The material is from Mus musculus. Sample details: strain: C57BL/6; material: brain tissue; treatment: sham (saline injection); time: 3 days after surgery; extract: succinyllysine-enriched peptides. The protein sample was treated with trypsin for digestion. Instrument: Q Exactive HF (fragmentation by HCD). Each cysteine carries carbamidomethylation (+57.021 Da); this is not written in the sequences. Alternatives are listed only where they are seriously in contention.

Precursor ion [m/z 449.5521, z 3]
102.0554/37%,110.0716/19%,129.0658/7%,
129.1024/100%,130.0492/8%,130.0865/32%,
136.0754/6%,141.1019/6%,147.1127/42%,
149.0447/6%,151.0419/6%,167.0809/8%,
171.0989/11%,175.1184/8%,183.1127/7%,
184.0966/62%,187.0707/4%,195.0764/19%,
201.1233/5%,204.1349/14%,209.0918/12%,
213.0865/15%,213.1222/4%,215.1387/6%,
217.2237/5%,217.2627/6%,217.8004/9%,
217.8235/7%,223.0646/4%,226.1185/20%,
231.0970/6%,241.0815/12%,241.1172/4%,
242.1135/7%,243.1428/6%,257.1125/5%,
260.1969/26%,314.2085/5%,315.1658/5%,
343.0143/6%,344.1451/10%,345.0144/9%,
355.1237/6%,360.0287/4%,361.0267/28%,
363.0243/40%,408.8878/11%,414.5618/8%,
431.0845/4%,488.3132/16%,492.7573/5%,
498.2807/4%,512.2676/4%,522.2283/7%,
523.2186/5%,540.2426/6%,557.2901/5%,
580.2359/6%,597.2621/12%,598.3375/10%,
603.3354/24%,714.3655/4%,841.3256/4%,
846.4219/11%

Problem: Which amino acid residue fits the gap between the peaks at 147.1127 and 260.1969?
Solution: The observed gap, 113.0842, agrees with the residue mass of leucine or isoleucine (L/I), 113.0841.

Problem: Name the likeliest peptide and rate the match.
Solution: EENKGGEDK[+100.0160]LK 99%

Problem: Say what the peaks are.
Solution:
ion	m/z
a_1	102.0554
y_1-H2O	129.1024
y_1-NH3	130.0865
y_1	147.1127
a_2	231.0970
b_2-H2O	241.0815
b_4-H2O 2+	242.1135
y_2	260.1969
b_3-H2O	355.1237
y_3	488.3132
b_5-H2O	540.2426
b_6-H2O	597.2621
y_4	603.3354
y_5-H2O	714.3655
b_8-H2O	841.3256
y_7	846.4219

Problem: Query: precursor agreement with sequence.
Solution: theoretical_mz=449.5527; error=-1.2 ppm.

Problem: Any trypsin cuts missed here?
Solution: The enzyme failed to cut after K4, giving a count of 1.

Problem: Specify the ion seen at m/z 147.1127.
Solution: At m/z 147.1127: y_1, corresponding to the last residue (K), charge 1+.